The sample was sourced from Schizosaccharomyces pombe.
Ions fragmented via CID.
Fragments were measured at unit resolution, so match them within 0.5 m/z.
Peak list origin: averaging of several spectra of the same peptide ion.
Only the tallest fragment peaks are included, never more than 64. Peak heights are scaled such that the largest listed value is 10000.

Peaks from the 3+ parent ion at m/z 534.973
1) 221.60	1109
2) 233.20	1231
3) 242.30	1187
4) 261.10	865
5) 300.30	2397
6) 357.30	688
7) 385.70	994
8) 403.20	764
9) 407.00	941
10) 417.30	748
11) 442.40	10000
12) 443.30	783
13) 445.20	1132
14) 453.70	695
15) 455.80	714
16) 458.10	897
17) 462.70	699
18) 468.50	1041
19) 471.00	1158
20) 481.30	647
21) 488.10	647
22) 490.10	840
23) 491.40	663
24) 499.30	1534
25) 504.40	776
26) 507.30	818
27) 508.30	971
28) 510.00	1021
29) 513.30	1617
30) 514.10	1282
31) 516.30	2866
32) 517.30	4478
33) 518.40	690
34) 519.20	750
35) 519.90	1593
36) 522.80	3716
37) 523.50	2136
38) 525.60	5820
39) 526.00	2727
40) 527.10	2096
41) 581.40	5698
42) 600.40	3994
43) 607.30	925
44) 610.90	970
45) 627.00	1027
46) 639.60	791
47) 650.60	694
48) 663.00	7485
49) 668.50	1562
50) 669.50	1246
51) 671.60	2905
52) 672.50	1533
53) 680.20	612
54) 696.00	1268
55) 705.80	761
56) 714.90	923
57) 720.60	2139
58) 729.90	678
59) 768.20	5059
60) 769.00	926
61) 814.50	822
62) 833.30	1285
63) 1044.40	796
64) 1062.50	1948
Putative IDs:
1. FISC(+57.02)VILTQVPGIR (0.99)
PTMs: carbamidomethylation on C4; Elemental formula: C73H123N19O19S; Share of listed intensity explained: 36%; Bonds covered: 8 of 13; Species: Schizosaccharomyces pombe; Order taken from the database: F1-I2, S3-C4, T8-Q9, P11-I13
Peak identities:
1) 221.60	1109 [unassigned]
2) 233.20	1231 [a2+]
3) 242.30	1187 [unassigned]
4) 261.10	865 [b2+]
5) 300.30	2397 [unassigned]
6) 357.30	688 [unassigned]
7) 385.70	994 [y7++]
8) 403.20	764 [unassigned]
9) 407.00	941 [unassigned]
10) 417.30	748 [b7++]
11) 442.40	10000 [y4+]
12) 443.30	783 [y4+ M+1]
13) 445.20	1132 [unassigned]
14) 453.70	695 [unassigned]
15) 455.80	714 [unassigned]
16) 458.10	897 [unassigned]
17) 462.70	699 [unassigned]
18) 468.50	1041 [unassigned]
19) 471.00	1158 [unassigned]
20) 481.30	647 [unassigned]
21) 488.10	647 [unassigned]
22) 490.10	840 [unassigned]
23) 491.40	663 [unassigned]
24) 499.30	1534 [y9++]
25) 504.40	776 [unassigned]
26) 507.30	818 [unassigned]
27) 508.30	971 [b4+]
28) 510.00	1021 [unassigned]
29) 513.30	1617 [unassigned]
30) 514.10	1282 [unassigned]
31) 516.30	2866 [unassigned]
32) 517.30	4478 [unassigned]
33) 518.40	690 [unassigned]
34) 519.20	750 [unassigned]
35) 519.90	1593 [unassigned]
36) 522.80	3716 [b9-H2O++]
37) 523.50	2136 [unassigned]
38) 525.60	5820 [unassigned]
39) 526.00	2727 [unassigned]
40) 527.10	2096 [unassigned]
41) 581.40	5698 [b10++]
42) 600.40	3994 [unassigned]
43) 607.30	925 [b5+]
44) 610.90	970 [unassigned]
45) 627.00	1027 [unassigned]
46) 639.60	791 [unassigned]
47) 650.60	694 [unassigned]
48) 663.00	7485 [y12-H2O++]
49) 668.50	1562 [unassigned]
50) 669.50	1246 [unassigned]
51) 671.60	2905 [unassigned]
52) 672.50	1533 [unassigned]
53) 680.20	612 [unassigned]
54) 696.00	1268 [unassigned]
55) 705.80	761 [unassigned]
56) 714.90	923 [b13++]
57) 720.60	2139 [b6+]
58) 729.90	678 [unassigned]
59) 768.20	5059 [unassigned]
60) 769.00	926 [unassigned]
61) 814.50	822 [unassigned]
62) 833.30	1285 [unassigned]
63) 1044.40	796 [unassigned]
64) 1062.50	1948 [b9+]